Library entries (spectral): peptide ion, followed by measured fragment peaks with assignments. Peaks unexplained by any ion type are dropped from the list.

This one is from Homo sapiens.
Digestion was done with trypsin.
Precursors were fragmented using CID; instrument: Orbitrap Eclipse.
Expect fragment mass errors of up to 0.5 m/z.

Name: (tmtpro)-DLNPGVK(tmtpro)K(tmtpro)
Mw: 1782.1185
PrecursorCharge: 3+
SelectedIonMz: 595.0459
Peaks
420.32;33.0 "b1"
451.32;36.1 "y1"
533.39;13.3 "b2"
568.89;100.0 "y5^2"
619.41;14.0 "a3"
625.94;16.1 "y6^2"
647.40;55.2 "b3"
648.47;12.9 "b3 13C"
667.03;37.7 "b7^2"
682.52;45.8 "y7^2"
801.53;6.4 "b5"
883.61;7.5 "y2"
900.53;12.8 "b6"
1136.85;9.8 "y5"
//
Assignment confidence: confident, 99%

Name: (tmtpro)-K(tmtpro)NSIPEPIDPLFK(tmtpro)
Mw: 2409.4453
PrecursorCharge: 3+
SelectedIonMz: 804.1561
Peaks
451.36;35.8 "y1"
469.78;34.2 "b3^2"
526.37;100.0 "b4^2"
598.43;35.9 "y2"
639.40;94.4 "b6^2"
680.60;39.0 "y9^2"
687.78;11.4 "b7^2"
744.65;37.5 "b8^2"
771.56;8.3 "y11-H2O^2"
808.53;13.8 "y4"
850.45;8.2 "b10^2"
907.21;16.0 "b11^2"
923.61;30.2 "y5"
971.88;7.7 "b12-H2O^2"
980.72;11.0 "b12^2"
1033.70;8.9 "b4-H2O"
1051.72;62.2 "b4"
1133.78;43.7 "y7"
1277.84;16.0 "b6"
1359.90;54.3 "y9"
1360.83;16.0 "y9 13C"
1602.95;9.1 "b9"
//
Assignment confidence: confident, 99%

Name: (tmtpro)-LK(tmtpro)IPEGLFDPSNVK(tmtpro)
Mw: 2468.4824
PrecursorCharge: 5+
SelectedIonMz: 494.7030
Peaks
425.85;15.1 "b2^2"
451.37;77.3 "y1"
452.36;8.9 "y1 13C"
482.33;100.0 "b3^2 or y6^2"
550.37;6.4 "y2"
555.93;9.5 "y7^2"
595.60;8.0 "b5^2"
624.02;19.2 "b6^2"
641.01;11.7 "y9^2"
664.36;2.5 "y3"
680.47;9.4 "b7^2"
754.07;20.5 "y11^2 or b8^2"
811.65;37.3 "b9^2"
903.61;3.9 "b11^2"
//
Assignment confidence: confident, 99%

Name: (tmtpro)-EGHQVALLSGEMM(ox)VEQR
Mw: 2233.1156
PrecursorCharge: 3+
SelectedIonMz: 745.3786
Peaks
303.17;6.6 "y2"
378.88;19.5 "b4^2"
428.46;24.3 "b5^2"
432.23;9.6 "y3"
463.95;81.2 "b6^2"
491.39;2.9 "b2"
520.58;100.0 "b7^2"
531.32;8.6 "y4"
532.30;2.7 "y4 13C"
577.09;46.2 "b8^2"
611.67;29.9 "b9-H2O^2"
620.65;34.7 "b9^2"
628.37;8.8 "b3"
640.15;14.8 "b10-H2O^2"
649.13;4.5 "b10^2"
678.44;7.8 "y5"
679.39;4.1 "y5 13C"
713.28;12.5 "b11^2"
779.20;8.1 "b12^2"
809.39;7.2 "y6"
852.82;20.3 "b13^2"
902.40;27.1 "b14^2"
926.60;3.0 "b6"
938.47;8.4 "y7"
966.45;3.6 "b15^2"
995.51;29.2 "y8"
996.49;21.5 "y8 13C"
1039.72;3.4 "b7"
1065.51;4.1 "y9-NH3"
1082.49;27.8 "y9"
1195.64;9.7 "y10"
//
Assignment confidence: probable, 95%
Other contenders: (tmtpro)-EGHQVALLSGEM(ox)MVEQR (unlikely, 5%)